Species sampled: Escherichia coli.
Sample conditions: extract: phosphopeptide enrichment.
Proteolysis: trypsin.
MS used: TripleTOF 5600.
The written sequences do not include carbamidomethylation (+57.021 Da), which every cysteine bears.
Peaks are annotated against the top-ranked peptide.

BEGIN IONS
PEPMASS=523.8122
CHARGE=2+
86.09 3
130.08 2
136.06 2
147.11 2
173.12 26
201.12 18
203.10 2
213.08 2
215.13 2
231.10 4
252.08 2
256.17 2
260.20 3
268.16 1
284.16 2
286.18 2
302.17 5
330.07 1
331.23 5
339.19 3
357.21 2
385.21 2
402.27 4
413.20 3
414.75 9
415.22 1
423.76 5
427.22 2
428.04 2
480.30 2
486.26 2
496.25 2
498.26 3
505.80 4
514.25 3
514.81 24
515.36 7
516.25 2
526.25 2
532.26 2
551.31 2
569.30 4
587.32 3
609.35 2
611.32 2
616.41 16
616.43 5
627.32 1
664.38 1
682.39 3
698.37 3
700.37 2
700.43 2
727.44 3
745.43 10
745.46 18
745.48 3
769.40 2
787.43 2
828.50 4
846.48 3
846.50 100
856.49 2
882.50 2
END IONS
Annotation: [(86.09, "imm(L/I)"), (130.08, "y1-NH3"), (147.11, "y1"), (201.12, "b2"), (203.10, "internal TE-CO"), (231.10, "internal TE"), (256.17, "internal LAA"), (260.20, "y2"), (284.16, "b3-H2O"), (286.18, "internal TLA"), (302.17, "b3"), (331.23, "y3"), (357.21, "internal TLAA"), (402.27, "y4"), (413.20, "b4-H2O"), (414.75, "y8-H2O^2+"), (423.76, "y8^2+"), (480.30, "y9^2+"), (514.25, "b5-H2O"), (514.81, "precursor-H2O^2+"), (515.36, "y5"), (532.26, "b5"), (616.41, "y6"), (627.32, "b6-H2O"), (698.37, "b7-H2O"), (727.44, "y7-H2O"), (745.46, "y7"), (769.40, "b8-H2O"), (787.43, "b8"), (828.50, "y8-H2O"), (846.50, "y8"), (882.50, "b9-H2O")]
Suggested sequence: SLTETLAAIK (0.99)
Mods: none; Elemental formula: C46H83N11O16; Mass error: +7.6 ppm; Bond coverage: 9 of 9; Source protein: Enolase (eno, P0A6Q1); Protein's organism: Escherichia coli; Neutral mass: 1045.610 Da; Peptide ends: one end was not made by the enzyme; Order taken from the database: none